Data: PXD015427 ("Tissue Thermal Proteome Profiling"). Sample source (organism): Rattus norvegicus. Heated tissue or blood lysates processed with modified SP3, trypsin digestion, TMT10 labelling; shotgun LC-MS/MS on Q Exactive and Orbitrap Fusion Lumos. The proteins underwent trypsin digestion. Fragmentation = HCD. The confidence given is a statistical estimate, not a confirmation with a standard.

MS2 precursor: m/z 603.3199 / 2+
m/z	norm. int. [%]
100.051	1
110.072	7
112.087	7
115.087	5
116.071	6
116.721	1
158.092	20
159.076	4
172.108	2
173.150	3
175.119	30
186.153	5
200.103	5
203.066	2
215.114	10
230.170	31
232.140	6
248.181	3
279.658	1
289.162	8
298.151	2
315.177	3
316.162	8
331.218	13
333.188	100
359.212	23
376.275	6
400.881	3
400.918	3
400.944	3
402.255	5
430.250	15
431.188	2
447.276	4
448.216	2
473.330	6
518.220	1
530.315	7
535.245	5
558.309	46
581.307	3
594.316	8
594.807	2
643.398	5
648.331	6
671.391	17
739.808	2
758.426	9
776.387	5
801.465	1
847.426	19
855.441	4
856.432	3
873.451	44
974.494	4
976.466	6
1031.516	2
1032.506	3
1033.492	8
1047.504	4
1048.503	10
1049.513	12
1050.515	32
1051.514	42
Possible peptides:
- [TMT6plex]-EAQISDTGR (0.99)
Modifications: a TMT 6/10/11-plex tag on the N-terminus
Calculated mass: 1204.6251 Da
Backbone bonds with an ion: 8 of 8
Protein match: Hemicentin 1 (Hmcn1, F1M4Q3)
Position in protein: 2734-2742
Residues whose order the peaks leave open: none
Fragment matches: R-NH3 immonium at 112.087, y1-NH3 at 158.092, int TG at 159.076, int AQ-CO at 172.108, y1 at 175.119, int AQ at 200.103, int SD at 203.066, y2-NH3 at 215.114, whole tag at 230.170, y2 at 232.140, y3-H2O at 315.177, y3-NH3 at 316.162, a1 at 331.218, y3 at 333.188, b1 at 359.212, a2 at 402.255, b2 at 430.250, y4-NH3 at 431.188, y4 at 448.216, y5-NH3 at 518.220, a3 at 530.315, y5 at 535.245, b3 at 558.309, p-H2O^2 at 594.316, p-NH3^2 at 594.807, a4 at 643.398, y6 at 648.331, b4 at 671.391, b5 at 758.426, y7 at 776.387, y8 at 847.426, b6-H2O at 855.441, b6-NH3 at 856.432, b6 at 873.451, b7 at 974.494, b8 at 1031.516